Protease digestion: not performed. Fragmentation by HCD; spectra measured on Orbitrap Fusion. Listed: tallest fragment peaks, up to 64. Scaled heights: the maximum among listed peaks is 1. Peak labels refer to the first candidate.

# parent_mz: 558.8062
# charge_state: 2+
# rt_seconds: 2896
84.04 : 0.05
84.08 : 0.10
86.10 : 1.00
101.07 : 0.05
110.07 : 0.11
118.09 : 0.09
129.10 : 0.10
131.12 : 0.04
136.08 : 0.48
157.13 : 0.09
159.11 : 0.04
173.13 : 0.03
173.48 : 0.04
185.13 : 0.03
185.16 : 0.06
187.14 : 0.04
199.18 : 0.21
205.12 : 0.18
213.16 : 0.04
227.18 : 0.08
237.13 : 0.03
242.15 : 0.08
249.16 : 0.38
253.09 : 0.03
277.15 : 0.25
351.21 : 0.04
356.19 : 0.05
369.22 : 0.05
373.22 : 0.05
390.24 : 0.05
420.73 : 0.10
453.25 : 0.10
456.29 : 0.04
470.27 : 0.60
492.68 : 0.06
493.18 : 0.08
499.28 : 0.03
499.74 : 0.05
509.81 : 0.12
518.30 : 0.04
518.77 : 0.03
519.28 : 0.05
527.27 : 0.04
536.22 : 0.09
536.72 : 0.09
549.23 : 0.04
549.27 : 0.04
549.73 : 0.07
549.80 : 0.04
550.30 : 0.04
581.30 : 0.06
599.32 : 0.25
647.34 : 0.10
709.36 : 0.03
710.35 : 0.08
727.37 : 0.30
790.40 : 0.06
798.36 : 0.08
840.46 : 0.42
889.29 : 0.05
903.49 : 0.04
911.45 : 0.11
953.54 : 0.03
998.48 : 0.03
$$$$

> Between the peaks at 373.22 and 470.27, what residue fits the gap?
Spacing 97.05 -> proline (P), residue mass 97.05.

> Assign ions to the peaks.
373.22	y3 +PRT
470.27	y4 +P
599.32	y5 +E
727.37	y6 +Q
840.46	y7 +L
420.73	y7²⁺
953.54	y8 +L
277.15	b2 +YL
390.24	b3 +L
518.30	b4 +Q
647.34	b5 +E
499.28	b8²⁺ +PPR
356.19	y3-NH3
453.25	y4-NH3
581.30	y5-H2O
709.36	y6-H2O
710.35	y6-NH3
249.16	a2
549.80	p-H2O²⁺
550.30	p-NH3²⁺
199.18	internal LL-CO
227.18	internal LL
242.15	internal LQ
351.21	internal PPR
84.04	imm E-H2O
86.10	imm L/I
101.07	imm Q
136.08	imm Y

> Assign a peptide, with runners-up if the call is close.
#1 YLLQEPPRT	near certain